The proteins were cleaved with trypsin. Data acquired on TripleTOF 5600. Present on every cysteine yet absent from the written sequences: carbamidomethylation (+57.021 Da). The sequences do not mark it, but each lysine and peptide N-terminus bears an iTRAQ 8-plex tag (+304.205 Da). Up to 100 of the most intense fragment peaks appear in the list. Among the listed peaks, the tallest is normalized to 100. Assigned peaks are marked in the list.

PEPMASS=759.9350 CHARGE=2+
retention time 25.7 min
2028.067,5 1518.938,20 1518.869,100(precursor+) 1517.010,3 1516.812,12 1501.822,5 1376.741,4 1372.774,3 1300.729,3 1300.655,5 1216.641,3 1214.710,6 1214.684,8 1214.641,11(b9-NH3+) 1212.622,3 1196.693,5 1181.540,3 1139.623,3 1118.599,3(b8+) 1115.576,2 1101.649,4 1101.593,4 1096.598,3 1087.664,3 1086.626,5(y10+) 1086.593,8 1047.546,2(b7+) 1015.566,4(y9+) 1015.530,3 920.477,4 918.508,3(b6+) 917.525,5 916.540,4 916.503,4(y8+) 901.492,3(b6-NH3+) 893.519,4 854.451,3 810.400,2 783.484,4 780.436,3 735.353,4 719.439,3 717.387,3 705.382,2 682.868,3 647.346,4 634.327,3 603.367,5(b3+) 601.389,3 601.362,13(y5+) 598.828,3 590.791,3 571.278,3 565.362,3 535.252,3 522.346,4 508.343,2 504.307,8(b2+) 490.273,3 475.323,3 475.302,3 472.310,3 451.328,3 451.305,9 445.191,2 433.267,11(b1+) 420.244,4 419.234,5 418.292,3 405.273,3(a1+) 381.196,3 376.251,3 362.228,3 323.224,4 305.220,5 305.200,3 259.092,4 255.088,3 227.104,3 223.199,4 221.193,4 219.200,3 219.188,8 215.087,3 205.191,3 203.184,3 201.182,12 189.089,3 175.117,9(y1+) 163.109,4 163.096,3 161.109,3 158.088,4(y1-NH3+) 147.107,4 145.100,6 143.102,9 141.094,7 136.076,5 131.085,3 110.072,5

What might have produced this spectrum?
QAVSLDEALLR
Est. probability: 99%